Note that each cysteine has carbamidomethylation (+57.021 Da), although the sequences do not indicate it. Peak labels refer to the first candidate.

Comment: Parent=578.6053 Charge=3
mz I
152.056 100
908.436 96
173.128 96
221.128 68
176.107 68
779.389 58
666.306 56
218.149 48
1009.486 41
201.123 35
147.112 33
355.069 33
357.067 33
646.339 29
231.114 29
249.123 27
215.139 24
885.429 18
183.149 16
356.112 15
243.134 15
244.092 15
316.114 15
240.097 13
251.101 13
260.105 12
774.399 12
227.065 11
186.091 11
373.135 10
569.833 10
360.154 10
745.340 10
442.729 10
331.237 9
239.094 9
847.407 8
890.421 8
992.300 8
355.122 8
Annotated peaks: 147.112: y1+ +K, 218.149: y2+ +A, 331.237: y3+ +I, 646.339: y6+ +DEA, 774.399: y7+ +Q, 201.123: b2+ +SL, 885.429: y8-NH3+, 442.729: y8-H2O++, 173.128: a2+, 316.114: internal DEA, 355.122: internal QDE-H2O, 373.135: internal QDE
Call: SLQDEMQQQDEAIAK, fairly high
Monoisotopic mass: 1732.7938 Da
Precursor error: +0.2 ppm
Cleavages seen: 6 of 14
Source protein: Myosin-4 (unc-54, P02566)
Position in protein: 986-1000
Precursor neutral mass: 1732.794 Da

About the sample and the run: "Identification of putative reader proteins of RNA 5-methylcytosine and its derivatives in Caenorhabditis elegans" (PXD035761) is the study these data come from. Sample: Caenorhabditis elegans. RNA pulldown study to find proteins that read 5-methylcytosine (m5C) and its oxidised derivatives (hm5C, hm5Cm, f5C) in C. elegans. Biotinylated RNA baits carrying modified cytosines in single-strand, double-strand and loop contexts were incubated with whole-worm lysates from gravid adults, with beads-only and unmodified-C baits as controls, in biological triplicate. Sample details: material: whole worm lysate, RNA bait pulldown; time: gravid adult; medium: NGM plates with E. coli HB101. Proteolysis: trypsin. Spectra were acquired on Q Exactive. Processing: isotope clusters collapsed and converted to charge 1; other peaks left as measured.